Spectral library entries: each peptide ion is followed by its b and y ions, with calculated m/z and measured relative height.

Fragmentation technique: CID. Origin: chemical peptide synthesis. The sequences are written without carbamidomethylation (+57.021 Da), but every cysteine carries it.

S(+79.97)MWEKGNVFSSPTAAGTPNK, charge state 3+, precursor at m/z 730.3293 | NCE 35
261.156	5	y2
294.161	3	y6(2+)
299.046	3	b2
329.680	4	y7(2+)
358.208	35	y3
371.635	31	b5(2+)
380.203	3	y8(2+)
400.146	4	b6(2+)
428.730	40	y9(2+)
457.167	14	b7(2+)
459.256	22	y4
472.246	17	y10(2+)
485.125	11	b3
506.702	23	b8(2+)
516.278	55	y5
580.236	56	b9(2+)
587.315	37	y6
589.296	26	y12(2+)
614.168	25	b4
623.752	22	b10(2+)
638.830	43	y13(2+)
658.352	63	y7
667.268	57	b11(2+)
695.852	25	y14(2+)
715.794	35	b12(2+)
724.362	2	y15(2+)
742.263	6	b5
759.400	14	y8
766.318	15	b13(2+)
788.410	21	y16(2+)
799.284	7	b6
801.837	11	b14(2+)
837.355	28	b15(2+)
852.931	8	y17(2+)
856.452	100	y9
865.866	16	b16(2+)
913.327	19	b7
916.390	52	b17(2+)
943.484	32	y10
945.971	8	y18(2+)
964.916	5	b18(2+)
1011.491	18	y19(2+)
1012.396	49	b8
1021.938	10	b19(2+)
1030.516	31	y11
1159.464	14	b9
1177.585	8	y12
1246.496	5	b10
1276.653	3	y13
1333.528	10	b11

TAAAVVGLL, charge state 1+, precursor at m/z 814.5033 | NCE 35
315.166	2	b4
401.276	3	y4
414.235	13	b5
500.344	4	y5
513.303	25	b6
570.325	14	b7
571.381	3	y6
642.419	2	y7
683.409	100	b8

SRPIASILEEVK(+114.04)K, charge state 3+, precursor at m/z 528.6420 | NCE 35
171.100	1	b3(2+)
227.642	4	b4(2+)
244.140	5	b2
263.161	1	b5(2+)
306.677	8	b6(2+)
309.184	2	y4(2+)
341.193	3	b3
363.219	22	b7(2+)
373.706	8	y5(2+)
389.251	29	y2
419.761	43	b8(2+)
430.248	56	y6(2+)
454.277	7	b4
484.282	62	b9(2+)
486.790	10	y7(2+)
488.319	47	y3
548.803	19	b10(2+)
565.824	3	y9(2+)
598.338	17	b11(2+)
612.346	35	b6
617.362	76	y4
622.366	1	y10(2+)
670.893	5	y11(2+)
719.407	33	b12(2+)
725.430	100	b7
746.404	100	y5
748.943	1	y12(2+)
838.515	25	b8
859.488	28	y6
967.557	5	b9
1096.600	4	b10
1195.668	2	b11

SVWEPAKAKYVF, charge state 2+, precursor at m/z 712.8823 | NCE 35
265.155	5	y2
373.187	16	b3
428.218	4	y3
435.229	2	b8(2+)
462.271	16	y8(2+)
499.277	3	b9(2+)
502.230	28	b4
526.792	7	y9(2+)
556.313	7	y4
580.809	35	b10(2+)
599.282	7	b5
619.832	81	y10(2+)
627.350	34	y5
630.343	67	b11(2+)
669.366	10	y11(2+)
670.320	6	b6
755.445	5	y6
798.414	3	b7
826.482	5	y7
869.452	17	b8
923.535	100	y8
997.547	33	b9
1052.578	13	y9
1160.610	12	b10
1238.657	6	y10

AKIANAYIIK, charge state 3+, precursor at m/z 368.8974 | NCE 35
130.602	15	y2(2+)
147.113	29	y1
157.115	3	b3(2+)
187.144	14	y3(2+)
200.139	9	b2
249.655	20	b5(2+)
260.197	47	y2
268.676	62	y4(2+)
285.174	39	b6(2+)
304.194	25	y5(2+)
313.223	5	b3
361.216	20	y6(2+)
373.281	86	y3
384.261	8	b4
396.734	6	y7(2+)
423.248	28	b8(2+)
453.276	17	y8(2+)
479.790	9	b9(2+)
498.303	13	b5
517.324	17	y9(2+)
536.344	100	y4
569.341	45	b6
607.381	23	y5
721.424	2	y6
732.404	10	b7
845.488	6	b8

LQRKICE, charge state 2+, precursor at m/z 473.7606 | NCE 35
148.060	1	y1
242.150	9	b2
308.091	83	y2
320.219	10	b5(2+)
353.189	6	y5(2+)
398.251	14	b3
400.234	99	b6(2+)
417.219	25	y6(2+)
421.175	10	y3
526.346	39	b4
549.270	11	y4
639.430	100	b5
705.371	24	y5
799.461	3	b6
833.430	4	y6